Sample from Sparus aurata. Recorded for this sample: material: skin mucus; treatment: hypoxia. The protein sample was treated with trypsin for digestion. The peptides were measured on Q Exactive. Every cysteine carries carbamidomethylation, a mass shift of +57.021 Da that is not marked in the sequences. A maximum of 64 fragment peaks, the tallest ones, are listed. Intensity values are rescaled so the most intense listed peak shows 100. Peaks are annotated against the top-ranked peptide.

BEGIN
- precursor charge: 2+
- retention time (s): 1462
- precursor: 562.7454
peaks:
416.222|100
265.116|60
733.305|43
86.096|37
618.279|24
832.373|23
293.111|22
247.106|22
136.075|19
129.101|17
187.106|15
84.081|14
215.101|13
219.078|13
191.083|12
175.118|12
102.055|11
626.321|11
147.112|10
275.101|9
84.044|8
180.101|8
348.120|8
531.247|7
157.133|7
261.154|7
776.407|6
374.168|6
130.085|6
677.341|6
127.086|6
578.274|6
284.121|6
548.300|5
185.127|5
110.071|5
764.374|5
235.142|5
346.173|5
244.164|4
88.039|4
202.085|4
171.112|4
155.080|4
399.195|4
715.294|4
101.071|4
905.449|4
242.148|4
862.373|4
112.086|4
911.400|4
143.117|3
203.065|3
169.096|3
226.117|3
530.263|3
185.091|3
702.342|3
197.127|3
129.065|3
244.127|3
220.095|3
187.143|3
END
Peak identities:
- imm. E-H2O, 84.044
- imm. D, 88.039
- a1, 102.055
- imm. R-NH3, 112.086
- imm. Y, 136.075
- y1, 175.118
- internal PS, 185.091
- internal VD-CO, 187.106
- internal DS, 203.065
- internal VD, 215.101
- a2, 265.116
- b2-H2O, 275.101
- b2, 293.111
- b3-H2O, 374.168
- y4-NH3, 399.195
- y4, 416.222
- y5, 531.247
- y6, 618.279
- y7-H2O, 715.294
- y7, 733.305
- y8, 832.373
Top candidate: EYVDSDPSGR
Confidence in the match: 99%
Molecular formula: C46H69N13O20; Calculated monoisotopic mass: 1123.4782 Da; Mass error: -1.7 ppm; Protein match: Scinderin like b (scinlb, A0A671XT38); Residues: 726-735; Precursor neutral mass: 1123.476 Da